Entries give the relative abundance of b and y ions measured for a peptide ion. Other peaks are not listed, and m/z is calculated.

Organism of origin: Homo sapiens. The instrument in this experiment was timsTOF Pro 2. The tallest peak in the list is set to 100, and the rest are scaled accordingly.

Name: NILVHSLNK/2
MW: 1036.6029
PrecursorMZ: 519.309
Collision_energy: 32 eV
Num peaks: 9
261.16 44 y2
341.22 41 b3
461.27 48 y4
577.35 5 b5
598.33 75 y5
664.38 54 b6
697.40 100 y6
810.48 39 y7
923.57 24 y8

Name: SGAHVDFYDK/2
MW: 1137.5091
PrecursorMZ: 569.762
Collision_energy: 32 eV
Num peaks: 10
262.14 72 y2
353.16 100 b4
567.25 41 b6
572.27 30 y4
687.30 29 y5
714.32 15 b7
786.37 57 y6
877.38 50 b8
923.43 81 y7
992.41 64 b9

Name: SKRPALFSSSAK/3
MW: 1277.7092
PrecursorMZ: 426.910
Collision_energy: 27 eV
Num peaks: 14
305.18 5 y3
372.24 31 b3
392.21 66 y4
400.74 43 b7^2
479.25 100 y5
532.30 87 y10^2
540.33 19 b5
596.35 28 y11^2
626.31 71 y6
653.41 67 b6
739.40 38 y7
800.48 34 b7
887.51 22 b8
907.49 30 y9

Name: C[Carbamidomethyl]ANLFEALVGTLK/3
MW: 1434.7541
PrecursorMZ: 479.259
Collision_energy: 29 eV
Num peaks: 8
346.12 100 b3
418.27 70 y4
459.20 62 b4
517.33 29 y5
630.42 46 y6
701.46 51 y7
735.31 37 b6
830.50 63 y8

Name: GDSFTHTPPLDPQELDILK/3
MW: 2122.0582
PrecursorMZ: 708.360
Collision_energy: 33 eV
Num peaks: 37
260.20 29 y2
373.28 24 y3
407.16 29 b4
422.19 49 b8^2
429.75 35 y7^2
470.71 31 b9^2
478.28 100 y8^2
488.31 47 y4
508.20 24 b5
527.25 27 b10^2
535.79 36 y9^2
584.77 69 b11^2
601.39 17 y5
633.29 29 b12^2
640.86 18 y11^2
645.26 34 b6
689.38 39 y12^2
697.32 17 b13^2
730.43 55 y6
739.91 22 y13^2
746.31 61 b7
761.84 10 b14^2
818.39 6 b15^2
843.36 30 b8
858.49 23 y7
858.96 27 y15^2
875.90 20 b16^2
932.44 18 b17^2
955.55 41 y8
976.01 47 y17^2
988.98 21 b18^2
1053.50 19 b10
1070.57 35 y9
1168.53 37 b11
1183.66 12 y10
1280.71 19 y11
1377.76 11 y12

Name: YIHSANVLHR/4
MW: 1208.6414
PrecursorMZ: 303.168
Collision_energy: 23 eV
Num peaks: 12
312.18 100 y2
355.21 47 y6^2
414.21 62 b3
425.26 53 y3
467.25 21 y8^2
501.25 35 b4
524.33 44 y4
572.28 18 b5
638.37 47 y5
686.33 25 b6
709.41 24 y6
796.44 46 y7

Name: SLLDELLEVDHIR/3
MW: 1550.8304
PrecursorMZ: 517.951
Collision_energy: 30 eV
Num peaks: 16
320.18 66 y5^2
425.26 20 y3
441.25 42 y7^2
540.29 36 y4
558.28 29 b5
562.31 52 y9^2
619.82 51 y10^2
639.36 19 y5
671.36 29 b6
676.36 100 y11^2
689.37 41 b12^2
768.40 23 y6
881.48 58 y7
994.57 36 y8
1123.61 21 y9
1238.64 24 y10

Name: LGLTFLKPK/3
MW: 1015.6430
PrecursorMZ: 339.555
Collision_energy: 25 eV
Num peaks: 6
244.17 100 y2
372.26 62 y3
385.24 65 b4
485.34 78 y4
632.41 72 y5
733.46 71 y6